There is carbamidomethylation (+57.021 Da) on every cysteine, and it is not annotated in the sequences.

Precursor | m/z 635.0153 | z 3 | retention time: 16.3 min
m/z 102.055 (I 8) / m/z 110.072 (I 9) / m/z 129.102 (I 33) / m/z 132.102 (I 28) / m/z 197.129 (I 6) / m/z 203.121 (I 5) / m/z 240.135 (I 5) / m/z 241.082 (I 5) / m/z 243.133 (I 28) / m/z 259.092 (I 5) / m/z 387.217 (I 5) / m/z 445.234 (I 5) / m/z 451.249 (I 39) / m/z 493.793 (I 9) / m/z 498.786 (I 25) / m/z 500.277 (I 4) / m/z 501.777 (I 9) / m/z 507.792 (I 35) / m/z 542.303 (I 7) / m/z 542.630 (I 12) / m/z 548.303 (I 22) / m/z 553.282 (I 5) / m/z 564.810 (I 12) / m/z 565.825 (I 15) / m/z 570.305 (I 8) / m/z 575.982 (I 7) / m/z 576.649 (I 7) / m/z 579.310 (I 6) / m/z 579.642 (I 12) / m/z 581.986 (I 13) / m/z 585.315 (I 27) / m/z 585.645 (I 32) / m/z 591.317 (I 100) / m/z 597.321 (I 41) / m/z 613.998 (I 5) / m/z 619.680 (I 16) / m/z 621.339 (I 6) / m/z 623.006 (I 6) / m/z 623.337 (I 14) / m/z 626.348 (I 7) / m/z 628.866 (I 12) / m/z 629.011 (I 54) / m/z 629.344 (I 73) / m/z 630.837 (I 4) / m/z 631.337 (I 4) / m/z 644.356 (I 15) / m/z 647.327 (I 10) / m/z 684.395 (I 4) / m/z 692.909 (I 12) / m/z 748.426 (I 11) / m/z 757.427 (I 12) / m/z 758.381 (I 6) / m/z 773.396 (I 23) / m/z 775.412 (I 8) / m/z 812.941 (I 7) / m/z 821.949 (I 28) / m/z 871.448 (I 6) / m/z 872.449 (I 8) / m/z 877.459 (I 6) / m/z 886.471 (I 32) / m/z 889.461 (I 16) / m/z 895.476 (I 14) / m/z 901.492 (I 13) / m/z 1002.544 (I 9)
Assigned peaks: {"imm. E": 102.055, "y1": 132.102, "a2": 203.121, "internal-EE-18": 241.082, "y2-18": 243.133, "internal-EE": 259.092, "b3": 387.217, "y7^2": 445.234, "b7^2": 451.249, "b8-18^2": 498.786, "y8^2": 501.777, "b8^2": 507.792, "b9^2": 564.810, "y9^2": 565.825, "y10-18^2": 621.339, "b5-18": 626.348, "b10^2": 628.866, "parent-18^3": 629.011, "parent-17^3": 629.344, "b5": 644.356, "y5": 647.327, "b11-17^2": 684.395, "b11^2": 692.909, "b12-18^2": 748.426, "b12^2": 757.427, "b6": 773.396, "y6": 775.412, "b13-18^2": 812.941, "b13^2": 821.949, "y7-18": 871.448, "b14-18^2": 877.459, "b14^2": 886.471, "y7": 889.461, "b7": 901.492, "y8": 1002.544}
Putative IDs:
1. VMRKEEKLNKKEEEL (confidence 99%)
Monoisotopic mass: 1902.0244 Da
Error: -0.2 ppm
Bond coverage: 11 of 14
Protein: Gap junction alpha-1 protein (GJA1, P17302)
Location: 99-113
Observed mass: 1902.024 Da

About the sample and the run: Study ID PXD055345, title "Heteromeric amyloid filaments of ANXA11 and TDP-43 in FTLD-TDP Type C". Source species: Homo sapiens. Conditions of this sample: material: prefrontal cortex, sarkosyl-insoluble filament extract; clinical group: FTLD-TDP type C; extract: sarkosyl-insoluble, chymotrypsin digest; fraction: 2. Digestion protease: chymotrypsin. Instrument: Q Exactive Plus, HCD.